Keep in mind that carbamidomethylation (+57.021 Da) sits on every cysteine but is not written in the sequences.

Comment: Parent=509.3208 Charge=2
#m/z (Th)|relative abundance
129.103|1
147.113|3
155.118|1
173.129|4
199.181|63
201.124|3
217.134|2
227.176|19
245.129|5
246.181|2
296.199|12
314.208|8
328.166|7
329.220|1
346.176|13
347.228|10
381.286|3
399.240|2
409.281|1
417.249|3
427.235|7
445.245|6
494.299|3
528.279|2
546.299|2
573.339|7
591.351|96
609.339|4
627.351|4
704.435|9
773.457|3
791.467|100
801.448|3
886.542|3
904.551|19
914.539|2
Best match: LLSIPFTVK (0.99)
Formula: C50H84N10O12
Bond coverage: 8 of 8
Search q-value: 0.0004
Source protein: tRNA-dihydrouridine(47) synthase [NAD(P)(+)] (LOC113501001, A0A7E5WAS4)
Measured neutral mass: 1016.627 Da
Order not shown by the fragments: none
Fragment ions:
791.467 y7
591.351 y5
199.181 a2
227.176 b2
904.551 y8
346.176 internal PFT
296.199 b3-H2O
347.228 y3
704.435 y6
314.208 b3
328.166 internal PFT-H2O
573.339 y5-H2O
445.245 internal SIPF
245.129 internal PF
173.129 internal LS-CO
886.542 y8-H2O
201.124 internal LS
773.457 y7-H2O
494.299 y4
147.113 y1
246.181 y2
217.134 internal PF-CO
409.281 b4-H2O
329.220 y3-H2O
129.103 y1-H2O

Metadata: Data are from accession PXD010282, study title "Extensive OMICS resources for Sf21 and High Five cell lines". The study's record names Spodoptera frugiperda and Trichoplusia ni. Conditions of this sample: strain: High Five; material: cells; extract: tryptic peptides, high pH reversed-phase prefractionated; method: MaxQuant Andromeda peak list, HCD FTMS. The enzyme used for digestion was trypsin. Where isotope peaks gave a fragment's charge, it was converted to its singly charged m/z.